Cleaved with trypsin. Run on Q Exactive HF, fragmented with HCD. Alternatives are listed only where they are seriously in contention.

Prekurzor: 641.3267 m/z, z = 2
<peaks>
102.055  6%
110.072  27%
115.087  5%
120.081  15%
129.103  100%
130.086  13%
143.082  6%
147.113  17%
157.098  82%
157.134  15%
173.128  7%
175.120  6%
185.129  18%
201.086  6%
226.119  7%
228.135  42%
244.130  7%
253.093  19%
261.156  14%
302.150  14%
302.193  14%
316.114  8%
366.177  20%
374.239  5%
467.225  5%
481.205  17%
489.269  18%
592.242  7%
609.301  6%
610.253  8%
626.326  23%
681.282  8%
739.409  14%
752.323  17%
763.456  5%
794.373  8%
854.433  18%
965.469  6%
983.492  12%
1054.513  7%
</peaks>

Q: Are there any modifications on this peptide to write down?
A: Affirmative: carbamylation on the N-terminus.

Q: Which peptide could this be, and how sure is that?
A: (+43.01)-LAAEDLHDINK (90%)

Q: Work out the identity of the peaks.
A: imm(E) = 102.055 | imm(H) = 110.072 | int. AA-CO = 115.087 | a1 = 129.103 | y1-NH3 = 130.086 | int. AA = 143.082 | y1 = 147.113 | b1 = 157.098 | int. AE = 201.086 | b2 = 228.135 | y2-NH3 = 244.130 | int. HD = 253.093 | y2 = 261.156 | int. AED = 316.114 | int. DLH = 366.177 | y3 = 374.239 | int. DLHD = 481.205 | y4 = 489.269 | y5-NH3 = 609.301 | y5 = 626.326 | y6 = 739.409 | y7 = 854.433 | y8-H2O = 965.469 | y8 = 983.492 | y9 = 1054.513

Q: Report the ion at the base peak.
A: The annotation at m/z 129.103 is a1, which stands for the first residue (L), charge 1+, minus CO.

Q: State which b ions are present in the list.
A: b1 and b2.